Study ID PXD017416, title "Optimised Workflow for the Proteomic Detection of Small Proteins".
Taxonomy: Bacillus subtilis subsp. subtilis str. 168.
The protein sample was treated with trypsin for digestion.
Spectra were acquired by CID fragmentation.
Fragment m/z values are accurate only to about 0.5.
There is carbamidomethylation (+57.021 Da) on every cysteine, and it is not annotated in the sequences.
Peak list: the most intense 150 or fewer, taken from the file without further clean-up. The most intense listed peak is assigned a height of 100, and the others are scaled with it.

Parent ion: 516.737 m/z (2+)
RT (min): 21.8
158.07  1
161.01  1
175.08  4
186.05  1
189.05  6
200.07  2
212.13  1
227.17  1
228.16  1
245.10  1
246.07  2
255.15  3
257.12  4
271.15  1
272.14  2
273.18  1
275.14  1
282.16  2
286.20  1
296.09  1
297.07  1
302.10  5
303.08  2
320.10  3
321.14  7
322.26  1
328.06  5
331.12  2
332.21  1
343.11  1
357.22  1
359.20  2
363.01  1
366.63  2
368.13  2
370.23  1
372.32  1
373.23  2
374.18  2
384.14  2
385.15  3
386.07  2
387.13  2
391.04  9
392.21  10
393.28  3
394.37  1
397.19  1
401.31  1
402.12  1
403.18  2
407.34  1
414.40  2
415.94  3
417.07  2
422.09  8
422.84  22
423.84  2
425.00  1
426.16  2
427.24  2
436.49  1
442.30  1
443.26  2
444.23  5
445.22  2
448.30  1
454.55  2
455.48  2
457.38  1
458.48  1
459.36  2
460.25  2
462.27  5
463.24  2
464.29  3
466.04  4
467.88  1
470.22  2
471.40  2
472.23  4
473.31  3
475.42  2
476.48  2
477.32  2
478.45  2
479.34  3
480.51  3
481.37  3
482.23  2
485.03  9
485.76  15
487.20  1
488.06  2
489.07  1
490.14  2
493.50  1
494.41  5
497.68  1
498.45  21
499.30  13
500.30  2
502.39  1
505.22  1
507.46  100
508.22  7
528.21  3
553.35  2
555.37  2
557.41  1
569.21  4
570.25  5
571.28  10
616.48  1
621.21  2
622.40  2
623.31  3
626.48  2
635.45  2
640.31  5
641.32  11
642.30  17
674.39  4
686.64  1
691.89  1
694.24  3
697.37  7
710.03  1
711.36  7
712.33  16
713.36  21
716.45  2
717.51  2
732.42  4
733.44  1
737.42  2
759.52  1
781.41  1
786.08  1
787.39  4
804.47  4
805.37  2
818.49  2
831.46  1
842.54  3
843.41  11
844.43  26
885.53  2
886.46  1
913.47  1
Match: TSM[Oxidation]AAYASSK, high
Formula: C42H69N11O17S; Calculated monoisotopic mass: 1031.4594 Da; Taxon: Bacillus subtilis; Precursor neutral mass: 1031.459 Da
Peak identities: 507.46 [precursor-18^2], 844.43 [y8], 422.84 [y8^2], 712.33 [b7], 641.32 [b6], 392.21 [y4], 321.14 [y3], 697.37 [y7], 189.05 [b2], 393.28 [y4 isotope], 694.24 [b7-18], 623.31 [b6-18]